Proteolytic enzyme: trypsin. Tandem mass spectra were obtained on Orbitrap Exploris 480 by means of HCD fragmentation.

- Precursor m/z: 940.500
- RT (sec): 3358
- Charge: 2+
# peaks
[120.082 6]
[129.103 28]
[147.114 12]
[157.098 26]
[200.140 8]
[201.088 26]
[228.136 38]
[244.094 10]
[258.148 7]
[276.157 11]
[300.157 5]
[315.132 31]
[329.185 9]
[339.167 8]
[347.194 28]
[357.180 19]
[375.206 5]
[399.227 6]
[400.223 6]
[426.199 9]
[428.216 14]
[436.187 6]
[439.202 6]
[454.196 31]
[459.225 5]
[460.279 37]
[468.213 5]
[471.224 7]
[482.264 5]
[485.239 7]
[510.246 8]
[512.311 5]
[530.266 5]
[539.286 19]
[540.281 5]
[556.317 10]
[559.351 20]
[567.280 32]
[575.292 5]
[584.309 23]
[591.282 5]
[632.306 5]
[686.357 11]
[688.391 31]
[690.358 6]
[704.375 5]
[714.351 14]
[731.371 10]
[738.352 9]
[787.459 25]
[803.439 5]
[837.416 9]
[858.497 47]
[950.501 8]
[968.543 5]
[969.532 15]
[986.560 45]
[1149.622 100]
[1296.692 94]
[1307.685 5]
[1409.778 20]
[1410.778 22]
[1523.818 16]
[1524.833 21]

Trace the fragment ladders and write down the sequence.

The precursor has m/z 940.500 and charge 2+, which gives a neutral mass of 1878.985 Da.

Here is the y series, read from the C-terminus and starting from water plus a proton (19.018):
y1 147.114: +128.096 = K
y2 276.157: +129.043 = E
y3 347.194: +71.037 = A
y4 460.279: +113.085 = L/I
y5 559.351: +99.072 = V
y6 688.391: +129.040 = E
y7 787.459: +99.068 = V
y8 858.497: +71.038 = A
y9 986.560: +128.063 = Q
y10 1149.622: +163.062 = Y
y11 1296.692: +147.070 = F
y12 1409.778: +113.086 = L/I
y13 1523.818: +114.040 = N
Interval from the last y ion to the full peptide (MH+): 356.17 = residues not identified by this step

We read the b series from the N-terminus, starting from a proton (1.007):
b 157.098: +156.091 = perhaps R, or G + V (order unknown)
b 228.136: +71.038 = A
b 357.180: +129.044 = E
b 471.224: +114.044 = N
b 584.309: +113.085 = L/I
b 731.371: +147.062 = F

Result: (156.091 Da)AENLFYQAVEVLAEK, incomplete where a mass is shown. Mass does not tell L from I, so L stands for either.

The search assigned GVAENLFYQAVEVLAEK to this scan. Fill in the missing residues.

GV weighs 156.090, for the gap of 156.091.
The peptide's calculated mass is 1878.973 Da.

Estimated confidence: 0.99
Interpreted peaks:
120.082	immonium F
129.103	a_2
147.114	y_1
157.098	b_2
200.140	a_3
201.088	internal-AE
228.136	b_3
244.094	internal-EN
258.148	y_2-18
276.157	y_2
300.157	internal-VAE
315.132	internal-AEN
329.185	y_3-18
339.167	b_4-18
347.194	y_3
357.180	b_4
375.206	internal-NLF
399.227	internal-AVEV
428.216	internal-AENL
439.202	internal-FYQ
454.196	b_5-17
460.279	y_4
471.224	b_5
559.351	y_5
567.280	b_6-17
584.309	b_6
688.391	y_6
714.351	b_7-17
731.371	b_7
787.459	y_7
858.497	y_8
968.543	y_9-18
969.532	y_9-17
986.560	y_9
1149.622	y_10
1296.692	y_11
1409.778	y_12
1410.778	y_12 iso1
1523.818	y_13
1524.833	y_13 iso1